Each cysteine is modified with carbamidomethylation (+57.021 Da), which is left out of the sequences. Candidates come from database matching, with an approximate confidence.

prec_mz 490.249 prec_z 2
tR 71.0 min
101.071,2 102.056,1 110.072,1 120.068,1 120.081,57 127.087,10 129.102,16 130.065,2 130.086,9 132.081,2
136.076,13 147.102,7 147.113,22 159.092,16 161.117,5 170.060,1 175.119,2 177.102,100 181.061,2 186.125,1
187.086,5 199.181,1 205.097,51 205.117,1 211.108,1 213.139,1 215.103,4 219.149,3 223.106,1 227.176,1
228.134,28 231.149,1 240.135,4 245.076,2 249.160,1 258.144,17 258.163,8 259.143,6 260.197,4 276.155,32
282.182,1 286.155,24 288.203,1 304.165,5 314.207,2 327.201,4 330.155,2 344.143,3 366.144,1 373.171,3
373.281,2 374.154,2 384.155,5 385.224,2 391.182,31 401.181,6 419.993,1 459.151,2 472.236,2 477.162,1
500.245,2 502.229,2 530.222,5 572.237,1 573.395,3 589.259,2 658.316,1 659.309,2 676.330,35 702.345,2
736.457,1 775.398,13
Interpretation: GFVWVDEK [95%]
PTMs: none
Chemical formula: C47H66N10O13
Monoisotopic mass: 978.4811 Da
Share of listed intensity explained: 76%
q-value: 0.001
Order not shown by the fragments: G1-F2, W4-V5
Labelled peaks:
| m/z | ion |
|---|---|
| 177.102 | a2 |
| 120.081 | immonium F |
| 205.097 | b2 |
| 676.330 | y5 |
| 276.155 | y2 |
| 391.182 | y3 |
| 286.155 | b3-H2O |
| 147.113 | y1 |
| 258.144 | y2-H2O |
| 159.092 | immonium W |
| 129.102 | y1-H2O |
| 775.398 | y6 |
| 130.086 | y1-NH3 |
| 401.181 | internal WVD |
| 304.165 | b3 |
| 187.086 | b2-H2O |
| 530.222 | internal WVDE |
| 215.103 | internal VD |
| 373.171 | y3-H2O |
| 344.143 | internal VDE |
| 472.236 | b4-H2O |
| 245.076 | internal DE |
| 659.309 | y5-NH3 |
| 330.155 | y5-NH3^2+ |
| 374.154 | y3-NH3 |
| 385.224 | internal VWV |
| 658.316 | y5-H2O |
| 102.056 | immonium E |

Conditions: Sample source (organism): Chlamydomonas reinhardtii. The sample: strain: 21gr (CC-1690, mt+); genotype: wild type; material: cilia. The protein sample was treated with trypsin for digestion. Recorded with HCD fragmentation (instrument: Q Exactive HF).